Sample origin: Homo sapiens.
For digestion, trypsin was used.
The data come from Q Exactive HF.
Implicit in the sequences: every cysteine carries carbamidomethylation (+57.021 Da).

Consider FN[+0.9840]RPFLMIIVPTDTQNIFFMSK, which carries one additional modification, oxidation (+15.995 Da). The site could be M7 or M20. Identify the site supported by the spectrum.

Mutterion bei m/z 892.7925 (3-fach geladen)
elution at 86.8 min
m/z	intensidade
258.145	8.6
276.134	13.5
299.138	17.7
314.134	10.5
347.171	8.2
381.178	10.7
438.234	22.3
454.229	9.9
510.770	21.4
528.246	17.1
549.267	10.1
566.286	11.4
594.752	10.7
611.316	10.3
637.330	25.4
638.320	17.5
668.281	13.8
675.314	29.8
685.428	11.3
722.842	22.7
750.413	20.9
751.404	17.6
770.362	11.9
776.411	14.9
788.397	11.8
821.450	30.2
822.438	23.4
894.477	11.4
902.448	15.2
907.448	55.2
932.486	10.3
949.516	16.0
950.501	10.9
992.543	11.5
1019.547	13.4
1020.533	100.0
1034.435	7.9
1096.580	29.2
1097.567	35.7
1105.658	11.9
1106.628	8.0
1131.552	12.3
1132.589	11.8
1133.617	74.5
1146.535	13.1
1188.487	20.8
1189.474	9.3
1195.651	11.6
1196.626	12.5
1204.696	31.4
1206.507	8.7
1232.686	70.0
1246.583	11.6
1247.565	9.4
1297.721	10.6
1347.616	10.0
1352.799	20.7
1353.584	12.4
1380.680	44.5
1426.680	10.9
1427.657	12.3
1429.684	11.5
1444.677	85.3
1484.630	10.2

b8 at 1020.533, b9 at 1133.617 and y12 at 1444.677 can be matched with the modification on M20, but not with it on M7. The site of modification is M20; the peptide is FN[+0.9840]RPFLMIIVPTDTQNIFFM[+15.9949]SK.

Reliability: 90%
Annotated peaks: 381.178 -> y3, 528.246 -> y4, 675.314 -> y5, 788.397 -> y6, 902.448 -> y7, 1131.552 -> y9, 566.286 -> y9++, 1246.583 -> y10, 1347.616 -> y11, 1444.677 -> y12, 722.842 -> y12++, 776.411 -> b6, 907.448 -> b7, 454.229 -> b7++, 1020.533 -> b8, 510.770 -> b8++, 1133.617 -> b9, 1232.686 -> b10, 611.316 -> y5-CH4SO, 1380.680 -> y12-CH4SO, 1426.680 -> y12-H2O, 1427.657 -> y12-NH3, 992.543 -> a8, 1204.696 -> a10, 314.134 -> internal-PTD